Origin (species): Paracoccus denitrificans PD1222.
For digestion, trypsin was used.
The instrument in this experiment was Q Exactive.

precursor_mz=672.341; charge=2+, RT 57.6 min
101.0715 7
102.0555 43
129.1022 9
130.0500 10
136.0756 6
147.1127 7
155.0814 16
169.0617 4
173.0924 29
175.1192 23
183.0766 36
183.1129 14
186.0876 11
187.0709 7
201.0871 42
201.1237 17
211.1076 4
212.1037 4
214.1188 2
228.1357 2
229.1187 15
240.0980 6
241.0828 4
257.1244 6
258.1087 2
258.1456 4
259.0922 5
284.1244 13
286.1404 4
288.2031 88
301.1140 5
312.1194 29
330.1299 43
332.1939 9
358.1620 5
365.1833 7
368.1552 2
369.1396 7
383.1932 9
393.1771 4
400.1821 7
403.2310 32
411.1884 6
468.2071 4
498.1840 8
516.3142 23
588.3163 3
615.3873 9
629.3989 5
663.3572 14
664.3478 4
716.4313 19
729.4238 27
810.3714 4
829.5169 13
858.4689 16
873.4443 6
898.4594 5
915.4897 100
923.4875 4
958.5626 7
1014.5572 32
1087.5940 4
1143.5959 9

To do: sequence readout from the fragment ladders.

The precursor is at m/z 672.341, its charge is 2+, and its neutral mass is 1342.667 Da.

y series, read from the C-terminus, starting from water plus a proton (19.018):
y1 175.1192: +156.1014 = R
y2 288.2031: +113.0839 = L/I
y3 403.2310: +115.0279 = D
y4 516.3142: +113.0832 = L/I
y5 615.3873: +99.0731 = V
y6 729.4238: +114.0365 = N
y7 858.4689: +129.0451 = E
y8 915.4897: +57.0208 = G
y9 1014.5572: +99.0675 = V
y10 1143.5959: +129.0387 = E
The whole peptide (MH+) lies 200.08 above the last y ion, matching possibly A + E (order not shown)

b series (read from the N-terminus; start 1.007, a proton):
b2 201.0871: +200.0798 = possibly A + E (order not shown)
b3 330.1299: +129.0428 = E

These steps get as far as (200.0798 Da)EVGENVLDLR, leaving the gaps open. L is written for L/I.

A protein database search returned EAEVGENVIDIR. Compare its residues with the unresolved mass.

200.0798: EA, 200.080 by calculation
The whole peptide comes to 1342.673 Da, against 1342.667 measured.

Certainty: almost certain
Ions assigned: a1 at 102.0555 | int. GE-H2O at 169.0617 | a2 at 173.0924 | y1 at 175.1192 | b2-H2O at 183.0766 | int. GE at 187.0709 | b2 at 201.0871 | int. EV-CO at 201.1237 | int. EV-H2O at 211.1076 | int. NV at 214.1188 | int. EV at 229.1187 | int. EVG at 286.1404 | y2 at 288.2031 | int. GEN at 301.1140 | b3-H2O at 312.1194 | b3 at 330.1299 | int. VGEN at 400.1821 | y3 at 403.2310 | b4-H2O at 411.1884 | b5-H2O at 468.2071 | y4 at 516.3142 | y5 at 615.3873 | y6 at 729.4238 | y7 at 858.4689 | y8-NH3 at 898.4594 | y8 at 915.4897 | y9 at 1014.5572 | y10 at 1143.5959
Likely interfering peptide: QGAEELSLIAGQK, 2+, precursor 672.36. Ions: y1 at 147.1127 | b2 at 186.0876 | b3 at 257.1244 | y3 at 332.1939 | y6 at 629.3989 | y7 at 716.4313 | y8 at 829.5169 | y9 at 958.5626 | y10 at 1087.5940